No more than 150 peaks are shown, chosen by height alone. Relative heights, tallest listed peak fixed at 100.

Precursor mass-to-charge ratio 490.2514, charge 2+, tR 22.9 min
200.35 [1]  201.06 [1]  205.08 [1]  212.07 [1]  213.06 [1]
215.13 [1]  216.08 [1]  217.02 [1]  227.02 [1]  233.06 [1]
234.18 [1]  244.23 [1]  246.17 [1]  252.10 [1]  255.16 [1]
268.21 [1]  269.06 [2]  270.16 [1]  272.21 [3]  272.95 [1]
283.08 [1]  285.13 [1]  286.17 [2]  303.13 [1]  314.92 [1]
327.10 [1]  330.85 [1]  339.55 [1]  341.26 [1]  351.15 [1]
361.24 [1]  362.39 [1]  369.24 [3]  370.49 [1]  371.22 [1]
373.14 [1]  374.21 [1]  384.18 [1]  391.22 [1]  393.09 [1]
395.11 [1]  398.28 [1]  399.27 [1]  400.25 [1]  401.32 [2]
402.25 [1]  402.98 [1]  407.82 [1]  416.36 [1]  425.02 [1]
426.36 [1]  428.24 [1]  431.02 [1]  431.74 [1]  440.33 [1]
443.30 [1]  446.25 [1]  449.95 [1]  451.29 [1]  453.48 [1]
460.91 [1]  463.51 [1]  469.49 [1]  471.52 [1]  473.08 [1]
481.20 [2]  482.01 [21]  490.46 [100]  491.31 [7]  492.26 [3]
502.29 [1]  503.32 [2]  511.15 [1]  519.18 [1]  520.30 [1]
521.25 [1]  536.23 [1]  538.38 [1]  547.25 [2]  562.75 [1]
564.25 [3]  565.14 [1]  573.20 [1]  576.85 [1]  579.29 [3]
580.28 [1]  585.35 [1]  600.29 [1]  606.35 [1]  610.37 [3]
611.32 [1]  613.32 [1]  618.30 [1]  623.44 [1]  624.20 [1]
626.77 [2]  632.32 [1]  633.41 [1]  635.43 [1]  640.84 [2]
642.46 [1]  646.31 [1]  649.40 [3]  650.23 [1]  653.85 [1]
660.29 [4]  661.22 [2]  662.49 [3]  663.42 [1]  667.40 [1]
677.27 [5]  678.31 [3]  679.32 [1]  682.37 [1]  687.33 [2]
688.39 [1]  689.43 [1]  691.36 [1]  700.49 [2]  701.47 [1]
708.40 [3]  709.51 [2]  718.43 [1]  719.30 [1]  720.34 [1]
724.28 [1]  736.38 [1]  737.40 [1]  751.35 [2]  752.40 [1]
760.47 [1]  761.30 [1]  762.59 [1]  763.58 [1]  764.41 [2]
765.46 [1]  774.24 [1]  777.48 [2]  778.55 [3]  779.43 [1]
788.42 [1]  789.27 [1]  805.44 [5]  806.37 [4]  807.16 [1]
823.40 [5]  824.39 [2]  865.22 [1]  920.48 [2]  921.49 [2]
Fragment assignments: 677.27 [b5+] | 805.44 [b6+] | 823.40 [y6+] | 660.29 [b5-NH3+] | 708.40 [y5+] | 579.29 [y4+] | 564.25 [b4+] | 649.40 [a5+] | 678.31 [b5+ iso1] | 272.21 [b2+] | 824.39 [y6+ iso1] | 401.32 [b3+] | 661.22 [b5-NH3+ iso1] | 481.20 [parent-H2O++] | 547.25 [b4-NH3+] | 565.14 [b4+ iso1] | 788.42 [b6-NH3+] | 416.36 [y3+] | 580.28 [y4+ iso1] | 255.16 [b2-NH3+] | 303.13 [y2+] | 402.25 [b3+ iso1] | 384.18 [b3-NH3+]
Sequence: RDEYLQR
Match probability: 0.98
Chemical formula: C41H66N14O14 | Error: -0.0 ppm | Cleavages seen: 6 of 6 | Neutral mass: 978.488 Da | Order not fixed by the main ion series: none

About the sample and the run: Taxon: Arabidopsis thaliana. Conditions of this sample: genotype: DCS6 overexpression (YFP tag); treatment: immunoprecipitation bait DCS6 (YFP tag). For digestion, trypsin was used. The measurements used Orbitrap Fusion as the mass spectrometer and HCD for fragmentation. Expect fragment mass errors of up to 0.5 m/z.